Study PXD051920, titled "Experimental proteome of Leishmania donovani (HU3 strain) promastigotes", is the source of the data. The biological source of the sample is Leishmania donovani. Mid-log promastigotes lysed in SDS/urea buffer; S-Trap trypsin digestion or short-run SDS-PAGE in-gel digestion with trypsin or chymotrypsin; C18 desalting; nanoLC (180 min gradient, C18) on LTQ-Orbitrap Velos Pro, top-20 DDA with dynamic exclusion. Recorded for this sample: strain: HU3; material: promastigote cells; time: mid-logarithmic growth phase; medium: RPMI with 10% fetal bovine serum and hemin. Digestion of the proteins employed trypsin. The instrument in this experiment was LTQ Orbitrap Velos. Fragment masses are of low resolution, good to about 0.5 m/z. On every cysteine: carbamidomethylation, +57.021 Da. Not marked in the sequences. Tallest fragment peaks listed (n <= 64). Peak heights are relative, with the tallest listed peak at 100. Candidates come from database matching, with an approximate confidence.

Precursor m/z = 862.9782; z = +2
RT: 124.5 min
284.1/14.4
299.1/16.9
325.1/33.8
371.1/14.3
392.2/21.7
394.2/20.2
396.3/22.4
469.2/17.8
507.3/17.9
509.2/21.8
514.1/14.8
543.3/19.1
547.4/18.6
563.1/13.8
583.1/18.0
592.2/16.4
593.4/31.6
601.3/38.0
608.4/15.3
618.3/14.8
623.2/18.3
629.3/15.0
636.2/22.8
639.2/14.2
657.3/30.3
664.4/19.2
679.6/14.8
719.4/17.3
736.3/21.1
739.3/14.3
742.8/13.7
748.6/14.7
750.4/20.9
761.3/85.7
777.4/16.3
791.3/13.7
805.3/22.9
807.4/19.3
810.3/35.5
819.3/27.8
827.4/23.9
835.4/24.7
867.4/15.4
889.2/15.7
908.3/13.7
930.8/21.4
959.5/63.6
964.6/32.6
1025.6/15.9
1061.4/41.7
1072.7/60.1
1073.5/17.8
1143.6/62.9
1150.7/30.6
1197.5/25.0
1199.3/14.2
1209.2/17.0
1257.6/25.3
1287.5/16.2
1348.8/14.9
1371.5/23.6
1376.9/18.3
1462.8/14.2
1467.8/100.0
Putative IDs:
#1 (+42.01)-SKPLNALVVCGPSGVGK	85%
Formula: C75H129N21O23S
Monoisotopic mass: 1723.9291 Da
Matched intensity: 31%
Ions assigned: {"601.3": "y7", "629.3": "y13++", "761.3": "y8", "959.5": "y10", "964.6": "b9", "1072.7": "y11", "1143.6": "y12", "1257.6": "y13", "1467.8": "y15"}